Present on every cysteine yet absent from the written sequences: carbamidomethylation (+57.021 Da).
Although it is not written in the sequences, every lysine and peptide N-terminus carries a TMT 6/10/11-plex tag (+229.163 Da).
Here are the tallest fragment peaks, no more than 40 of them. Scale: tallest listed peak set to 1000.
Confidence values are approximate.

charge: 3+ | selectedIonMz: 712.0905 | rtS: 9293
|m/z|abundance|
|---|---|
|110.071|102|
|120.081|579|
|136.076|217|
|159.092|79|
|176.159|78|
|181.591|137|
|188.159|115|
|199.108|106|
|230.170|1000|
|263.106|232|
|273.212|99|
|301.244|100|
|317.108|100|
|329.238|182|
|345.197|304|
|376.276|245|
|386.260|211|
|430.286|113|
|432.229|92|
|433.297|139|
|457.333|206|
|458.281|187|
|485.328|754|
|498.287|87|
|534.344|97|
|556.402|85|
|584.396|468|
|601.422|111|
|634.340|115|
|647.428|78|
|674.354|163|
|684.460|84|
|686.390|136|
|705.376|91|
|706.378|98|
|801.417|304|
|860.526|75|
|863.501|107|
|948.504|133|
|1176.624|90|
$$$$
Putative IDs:
1) DLLDDLKSELTGK	99%
Mods: only the fixed ones
Calculated monoisotopic mass: 2133.2501 Da
Explained intensity: 35%
Backbone bonds with an ion: 9 of 12
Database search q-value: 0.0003
Neutral mass: 2133.250 Da
Fragment matches:
230.170 whole tag
345.197 b1
376.276 y1
430.286 a2
433.297 y2
458.281 b2
534.344 y3
647.428 y4
686.390 b4
801.417 b5
863.501 y6

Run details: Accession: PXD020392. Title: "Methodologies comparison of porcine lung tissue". Species sampled: Sus scrofa domesticus. Recorded for this sample: material: lung tissue; tmt mix: control and hydrogen sulfide inhalation lung samples; fraction: fraction 4. The peptides result from digestion with trypsin. MS instrument: Orbitrap Fusion Lumos | fragmentation: HCD.